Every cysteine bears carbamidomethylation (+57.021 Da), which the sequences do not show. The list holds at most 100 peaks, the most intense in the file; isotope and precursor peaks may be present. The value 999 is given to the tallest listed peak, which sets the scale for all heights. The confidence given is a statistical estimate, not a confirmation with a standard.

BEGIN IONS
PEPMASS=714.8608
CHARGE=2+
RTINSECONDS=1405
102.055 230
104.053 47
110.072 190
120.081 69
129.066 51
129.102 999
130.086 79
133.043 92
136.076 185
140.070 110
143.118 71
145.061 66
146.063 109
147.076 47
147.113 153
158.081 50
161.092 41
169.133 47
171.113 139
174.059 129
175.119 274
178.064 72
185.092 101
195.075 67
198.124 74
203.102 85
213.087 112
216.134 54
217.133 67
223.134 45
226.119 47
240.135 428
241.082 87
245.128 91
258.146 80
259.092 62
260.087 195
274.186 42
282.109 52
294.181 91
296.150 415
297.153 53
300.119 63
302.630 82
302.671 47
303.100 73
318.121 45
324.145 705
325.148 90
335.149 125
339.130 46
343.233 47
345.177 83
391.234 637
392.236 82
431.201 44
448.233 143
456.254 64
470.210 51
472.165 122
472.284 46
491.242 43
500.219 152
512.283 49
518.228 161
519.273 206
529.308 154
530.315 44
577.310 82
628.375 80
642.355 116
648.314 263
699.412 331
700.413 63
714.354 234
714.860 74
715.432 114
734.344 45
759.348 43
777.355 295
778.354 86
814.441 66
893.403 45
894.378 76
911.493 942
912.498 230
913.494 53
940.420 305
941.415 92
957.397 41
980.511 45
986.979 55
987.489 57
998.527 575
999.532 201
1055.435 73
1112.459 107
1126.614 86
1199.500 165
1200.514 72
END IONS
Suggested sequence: (ac)-MEKSPDAVGPTVR
P(correct): 99%
PTMs: acetylation on the N-terminus
Molecular formula: C60H101N17O21S
Monoisotopic mass: 1427.7079 Da
Precursor mass error: -0.6 ppm
Explained intensity: 35%
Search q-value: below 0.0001
Source protein: Zinc finger protein ZPR1 (EmuJ_001174200, A0A068XU65)
Location: 1-13
Organism: Echinococcus multilocularis
Measured neutral mass: 1427.707 Da
Stretches of unproven order: P10-T11
What each peak is: 175.119 [y1] | 274.186 [y2] | 472.284 [y4] | 529.308 [y5] | 628.375 [y6] | 699.412 [y7] | 814.441 [y8] | 911.493 [y9] | 456.254 [y9^2] | 998.527 [y10] | 1126.614 [y11] | 174.059 [b1] | 303.100 [b2] | 431.201 [b3] | 518.228 [b4] | 512.283 [y5-NH3] | 980.511 [y10-H2O] | 500.219 [b4-H2O] | 940.420 [b9-NH3] | 470.210 [b9-H2O^2] | 146.063 [a1] | 714.860 [prec^2] | 282.109 [internal SPD-H2O] | 300.119 [internal SPD] | 345.177 [internal EKS] | 102.055 [immonium E] | 104.053 [immonium M] | 530.315 [y5 isotope] | 700.413 [y7 isotope] | 912.498 [y9 isotope] | 913.494 [y9 2nd isotope] | 999.532 [y10 isotope]
Probable co-eluting peptide: ETSGDYEEALCR [z=2] - 335.149 [y2] | 448.233 [y3] | 519.273 [y4] | 648.314 [y5] | 777.355 [y6] | 1112.459 [y9] | 1199.500 [y10]

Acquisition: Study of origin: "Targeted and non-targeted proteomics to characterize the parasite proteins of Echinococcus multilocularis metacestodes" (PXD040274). Organism(s): Echinococcus multilocularis. Proteolysis was carried out with trypsin. The peptide ions were fragmented by HCD.